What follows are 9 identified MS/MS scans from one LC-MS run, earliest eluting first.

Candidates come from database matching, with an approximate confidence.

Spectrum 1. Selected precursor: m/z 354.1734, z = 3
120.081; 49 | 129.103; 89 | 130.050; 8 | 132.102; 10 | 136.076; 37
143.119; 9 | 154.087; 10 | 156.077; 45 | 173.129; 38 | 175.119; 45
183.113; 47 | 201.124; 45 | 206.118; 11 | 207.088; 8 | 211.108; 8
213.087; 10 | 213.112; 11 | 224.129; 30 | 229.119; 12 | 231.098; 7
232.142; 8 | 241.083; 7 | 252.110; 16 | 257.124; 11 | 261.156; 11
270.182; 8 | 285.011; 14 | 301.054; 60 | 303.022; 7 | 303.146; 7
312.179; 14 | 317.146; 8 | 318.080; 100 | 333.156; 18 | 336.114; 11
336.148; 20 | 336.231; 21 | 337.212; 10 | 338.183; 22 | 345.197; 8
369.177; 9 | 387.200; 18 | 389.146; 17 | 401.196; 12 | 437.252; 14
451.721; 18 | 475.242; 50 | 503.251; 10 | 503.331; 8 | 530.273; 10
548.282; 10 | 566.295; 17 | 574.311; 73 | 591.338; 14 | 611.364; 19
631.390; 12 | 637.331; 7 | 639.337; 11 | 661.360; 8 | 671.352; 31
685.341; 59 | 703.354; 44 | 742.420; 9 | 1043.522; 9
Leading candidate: EEVEVYRH
Confidence in the match: 99%
Peak identities: y(1) at 156.077; y(2) at 312.179; y(3) at 475.242; y(4) at 574.311; y(5) at 703.354; y(5)-H2O at 685.341; b(2)-H2O at 241.083; a(2) at 231.098; int EVYR at 548.282; imm. Y at 136.076

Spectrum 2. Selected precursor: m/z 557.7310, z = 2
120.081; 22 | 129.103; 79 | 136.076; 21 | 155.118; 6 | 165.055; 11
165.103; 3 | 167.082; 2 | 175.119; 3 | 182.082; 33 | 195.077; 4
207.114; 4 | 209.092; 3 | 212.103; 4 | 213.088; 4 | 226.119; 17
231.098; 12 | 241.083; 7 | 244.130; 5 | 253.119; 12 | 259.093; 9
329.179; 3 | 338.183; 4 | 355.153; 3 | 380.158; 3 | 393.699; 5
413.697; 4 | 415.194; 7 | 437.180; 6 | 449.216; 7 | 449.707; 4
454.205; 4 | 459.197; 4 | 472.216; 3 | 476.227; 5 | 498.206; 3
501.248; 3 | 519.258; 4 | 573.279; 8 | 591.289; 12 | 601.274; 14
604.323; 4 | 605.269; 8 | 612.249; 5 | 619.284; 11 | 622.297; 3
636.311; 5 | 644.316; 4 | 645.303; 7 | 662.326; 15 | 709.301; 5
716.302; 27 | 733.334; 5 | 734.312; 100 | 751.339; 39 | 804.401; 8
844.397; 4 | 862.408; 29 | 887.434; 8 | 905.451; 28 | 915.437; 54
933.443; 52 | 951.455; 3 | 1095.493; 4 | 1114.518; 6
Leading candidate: EEFPNTCKM(+15.99)
Confidence in the match: 90%
Peak identities: y(4) at 498.206; y(5) at 612.249; y(6) at 709.301; y(6)++ at 355.153; b(2) at 259.093; y(6)-CH4SO at 645.303; b(2)-H2O at 241.083; a(2) at 231.098; imm. F at 120.081
Apparently also in the isolation window: EERGFDKAY (2+), giving y(1) at 182.082; y(2) at 253.119; b(3) at 415.194; b(4) at 472.216; b(5) at 619.284; b(6) at 734.312; b(7) at 862.408; b(8) at 933.443

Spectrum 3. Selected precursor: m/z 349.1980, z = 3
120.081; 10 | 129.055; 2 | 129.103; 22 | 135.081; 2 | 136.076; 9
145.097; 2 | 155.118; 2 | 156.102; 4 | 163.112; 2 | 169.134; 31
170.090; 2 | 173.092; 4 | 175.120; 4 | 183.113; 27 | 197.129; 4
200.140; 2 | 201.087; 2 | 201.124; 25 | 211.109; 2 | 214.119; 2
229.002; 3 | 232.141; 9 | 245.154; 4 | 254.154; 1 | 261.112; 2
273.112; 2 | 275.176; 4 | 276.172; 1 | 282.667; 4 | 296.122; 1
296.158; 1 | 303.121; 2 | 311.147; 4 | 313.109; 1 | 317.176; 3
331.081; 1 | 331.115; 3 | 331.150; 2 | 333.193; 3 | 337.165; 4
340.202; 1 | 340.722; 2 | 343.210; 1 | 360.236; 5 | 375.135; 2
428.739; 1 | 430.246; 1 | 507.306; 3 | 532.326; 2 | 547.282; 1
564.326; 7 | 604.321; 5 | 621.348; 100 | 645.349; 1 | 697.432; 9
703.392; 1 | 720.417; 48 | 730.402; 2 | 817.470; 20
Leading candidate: EVPVGGFKGR
Confidence in the match: 99%
Peak identities: y(1) at 175.120; y(2) at 232.141; y(3) at 360.236; y(4) at 507.306; y(4)++ at 254.154; y(5) at 564.326; y(5)++ at 282.667; y(6) at 621.348; y(7) at 720.417; y(8) at 817.470; y(3)-NH3 at 343.210; y(6)-NH3 at 604.321; y(7)-NH3 at 703.392; b(2)-H2O at 211.109; a(2) at 201.124; int VP-CO at 169.134; int VP at 197.129; int VGG at 214.119; int FK at 276.172; int GFK at 333.193; imm. F at 120.081

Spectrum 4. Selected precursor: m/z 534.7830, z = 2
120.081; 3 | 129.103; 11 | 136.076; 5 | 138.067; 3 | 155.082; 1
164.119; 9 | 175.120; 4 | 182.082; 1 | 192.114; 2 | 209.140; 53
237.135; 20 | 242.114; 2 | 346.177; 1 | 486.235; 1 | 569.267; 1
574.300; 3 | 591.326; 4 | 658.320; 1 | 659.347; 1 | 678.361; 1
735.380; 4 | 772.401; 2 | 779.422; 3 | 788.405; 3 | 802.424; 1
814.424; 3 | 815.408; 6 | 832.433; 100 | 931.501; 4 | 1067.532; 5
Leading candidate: HVPGSPFTAR
Confidence in the match: 99%
Peak identities: y(1) at 175.120; y(5) at 591.326; y(6) at 678.361; y(7) at 735.380; y(8) at 832.433; y(9) at 931.501; b(2) at 237.135; y(5)-NH3 at 574.300; y(8)-H2O at 814.424; y(8)-NH3 at 815.408; a(2) at 209.140; int PG at 155.082; int PGS at 242.114; int PFT at 346.177; int PGSPF at 486.235; imm. F at 120.081

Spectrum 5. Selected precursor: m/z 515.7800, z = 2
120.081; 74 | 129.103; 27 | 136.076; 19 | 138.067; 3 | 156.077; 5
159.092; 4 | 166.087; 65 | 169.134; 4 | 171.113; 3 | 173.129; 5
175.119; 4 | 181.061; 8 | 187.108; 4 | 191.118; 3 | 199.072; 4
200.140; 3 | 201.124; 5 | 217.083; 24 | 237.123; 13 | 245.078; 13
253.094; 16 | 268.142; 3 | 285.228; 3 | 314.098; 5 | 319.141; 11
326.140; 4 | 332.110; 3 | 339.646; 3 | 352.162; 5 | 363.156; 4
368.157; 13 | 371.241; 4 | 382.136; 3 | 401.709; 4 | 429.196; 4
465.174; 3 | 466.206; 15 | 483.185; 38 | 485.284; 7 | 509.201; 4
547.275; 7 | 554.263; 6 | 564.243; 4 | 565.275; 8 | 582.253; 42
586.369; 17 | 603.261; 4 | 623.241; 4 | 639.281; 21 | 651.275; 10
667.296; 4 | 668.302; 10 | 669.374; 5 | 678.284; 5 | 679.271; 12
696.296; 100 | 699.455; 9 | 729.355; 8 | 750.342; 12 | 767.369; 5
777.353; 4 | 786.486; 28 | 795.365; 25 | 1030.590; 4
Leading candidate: DESIQRIAV
Confidence in the match: 90%
Peak identities: y(5) at 586.369; y(6) at 699.455; y(7) at 786.486; b(2) at 245.078; b(3) at 332.110; b(6) at 729.355; y(2)-H2O at 171.113; b(3)-H2O at 314.098; a(2) at 217.083

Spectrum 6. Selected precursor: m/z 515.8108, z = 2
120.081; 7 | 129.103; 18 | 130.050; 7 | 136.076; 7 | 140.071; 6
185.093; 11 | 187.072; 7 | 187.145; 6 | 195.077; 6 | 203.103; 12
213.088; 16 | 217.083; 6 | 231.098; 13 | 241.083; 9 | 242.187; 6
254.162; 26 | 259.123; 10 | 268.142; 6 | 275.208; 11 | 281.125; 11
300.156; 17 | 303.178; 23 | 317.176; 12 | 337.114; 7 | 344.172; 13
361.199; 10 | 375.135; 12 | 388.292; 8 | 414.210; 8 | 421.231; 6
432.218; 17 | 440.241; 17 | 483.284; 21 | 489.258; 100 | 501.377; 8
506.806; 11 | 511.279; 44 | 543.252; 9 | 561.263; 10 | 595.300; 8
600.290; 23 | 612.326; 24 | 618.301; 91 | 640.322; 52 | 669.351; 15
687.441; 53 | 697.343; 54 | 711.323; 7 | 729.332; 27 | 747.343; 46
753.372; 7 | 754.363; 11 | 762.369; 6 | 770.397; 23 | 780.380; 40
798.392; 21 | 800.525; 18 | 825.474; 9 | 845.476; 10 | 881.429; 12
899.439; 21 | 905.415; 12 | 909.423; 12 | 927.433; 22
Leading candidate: ETIGEILKK
Confidence in the match: 90%
Peak identities: y(2) at 275.208; y(3) at 388.292; y(4) at 501.377; y(6) at 687.441; y(7) at 800.525; b(2) at 231.098; y(1)-H2O at 129.103; b(2)-H2O at 213.088; a(2) at 203.103; p-H2O++ at 506.806

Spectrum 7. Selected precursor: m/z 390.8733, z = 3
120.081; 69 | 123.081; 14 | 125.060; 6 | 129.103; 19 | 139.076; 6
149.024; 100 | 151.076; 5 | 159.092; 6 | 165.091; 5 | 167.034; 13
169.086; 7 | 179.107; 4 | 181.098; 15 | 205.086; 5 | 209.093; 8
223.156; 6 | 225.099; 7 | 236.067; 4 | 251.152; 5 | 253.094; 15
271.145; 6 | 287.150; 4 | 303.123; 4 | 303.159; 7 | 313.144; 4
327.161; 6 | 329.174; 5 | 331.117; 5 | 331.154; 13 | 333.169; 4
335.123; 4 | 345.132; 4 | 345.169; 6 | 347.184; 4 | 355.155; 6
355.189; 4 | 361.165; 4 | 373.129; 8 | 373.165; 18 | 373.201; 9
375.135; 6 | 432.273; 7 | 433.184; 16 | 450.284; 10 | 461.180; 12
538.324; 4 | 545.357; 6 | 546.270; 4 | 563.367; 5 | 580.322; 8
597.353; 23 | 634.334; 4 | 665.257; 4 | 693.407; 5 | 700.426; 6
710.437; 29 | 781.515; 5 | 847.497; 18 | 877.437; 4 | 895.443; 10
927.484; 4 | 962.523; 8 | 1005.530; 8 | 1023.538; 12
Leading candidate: (-17.03)-QPDHLFRKF
Confidence in the match: 99%
Peak identities: y(3) at 450.284; y(4) at 597.353; y(5) at 710.437; y(6) at 847.497; y(7) at 962.523; b(2) at 209.093; b(4) at 461.180; b(7) at 877.437; b(8) at 1005.530; y(3)-H2O at 432.273; y(4)-NH3 at 580.322; y(5)-NH3 at 693.407; a(2) at 181.098; a(4) at 433.184; int LFRK at 545.357; imm. F at 120.081

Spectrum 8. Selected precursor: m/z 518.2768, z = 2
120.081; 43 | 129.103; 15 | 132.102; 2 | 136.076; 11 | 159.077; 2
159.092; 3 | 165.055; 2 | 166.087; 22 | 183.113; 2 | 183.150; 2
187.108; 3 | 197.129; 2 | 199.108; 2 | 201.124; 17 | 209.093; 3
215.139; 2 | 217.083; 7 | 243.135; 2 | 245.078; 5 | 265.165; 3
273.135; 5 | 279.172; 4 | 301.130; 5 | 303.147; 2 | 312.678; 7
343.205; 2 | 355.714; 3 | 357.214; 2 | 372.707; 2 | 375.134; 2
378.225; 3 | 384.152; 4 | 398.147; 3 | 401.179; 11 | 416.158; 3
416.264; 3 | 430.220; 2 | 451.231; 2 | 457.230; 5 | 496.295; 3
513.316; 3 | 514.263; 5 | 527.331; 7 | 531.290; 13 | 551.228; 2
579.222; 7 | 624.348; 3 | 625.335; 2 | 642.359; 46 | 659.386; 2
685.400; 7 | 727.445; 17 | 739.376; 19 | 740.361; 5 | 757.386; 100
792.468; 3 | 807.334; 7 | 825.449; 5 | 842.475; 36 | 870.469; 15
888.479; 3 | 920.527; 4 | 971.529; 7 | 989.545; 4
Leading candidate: DERLKDLF
Confidence in the match: 99%
Peak identities: y(1) at 166.087; y(2) at 279.172; y(7) at 920.527; b(2) at 245.078; b(3) at 401.179; b(4) at 514.263; b(5) at 642.359; b(6) at 757.386; b(7) at 870.469; b(3)-NH3 at 384.152; b(5)-H2O at 624.348; b(5)-NH3 at 625.335; b(5)-H2O++ at 312.678; b(6)-H2O at 739.376; b(6)-NH3 at 740.361; a(2) at 217.083; a(7) at 842.475; int LKD at 357.214; int RLKD at 513.316; int ERLK at 527.331; imm. F at 120.081

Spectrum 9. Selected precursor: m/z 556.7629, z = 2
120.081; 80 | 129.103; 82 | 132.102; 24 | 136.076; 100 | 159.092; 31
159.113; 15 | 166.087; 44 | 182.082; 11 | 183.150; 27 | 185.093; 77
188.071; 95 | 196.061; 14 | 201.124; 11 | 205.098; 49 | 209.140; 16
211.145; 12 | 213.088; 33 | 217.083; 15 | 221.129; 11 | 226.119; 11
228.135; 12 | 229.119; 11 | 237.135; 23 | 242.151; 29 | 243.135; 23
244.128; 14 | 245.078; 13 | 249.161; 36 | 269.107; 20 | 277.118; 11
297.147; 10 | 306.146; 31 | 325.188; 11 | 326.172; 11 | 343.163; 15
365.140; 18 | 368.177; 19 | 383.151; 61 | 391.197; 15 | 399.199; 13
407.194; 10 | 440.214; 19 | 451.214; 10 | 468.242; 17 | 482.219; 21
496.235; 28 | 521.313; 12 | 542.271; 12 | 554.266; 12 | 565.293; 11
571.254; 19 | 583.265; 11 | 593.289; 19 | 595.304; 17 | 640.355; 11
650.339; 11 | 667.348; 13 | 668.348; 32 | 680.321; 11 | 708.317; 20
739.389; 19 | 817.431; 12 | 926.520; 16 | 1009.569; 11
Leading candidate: DPLNMHVTW
Confidence in the match: 99%
Peak identities: y(1) at 205.098; y(2) at 306.146; y(4) at 542.271; b(2) at 213.088; b(3) at 326.172; b(4) at 440.214; b(5) at 571.254; b(6) at 708.317; a(2) at 185.093; a(6) at 680.321; imm. W at 159.092

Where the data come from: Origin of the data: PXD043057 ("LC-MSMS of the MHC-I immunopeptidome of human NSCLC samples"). Source organism: Homo sapiens. Recorded for this sample: material: lung tumor tissue; clinical group: non-small cell lung carcinoma; extract: MHC class I immunoprecipitation (W6/32), eluted peptides. Digestion protocol: none (no protease). Spectra were acquired on orbitrap.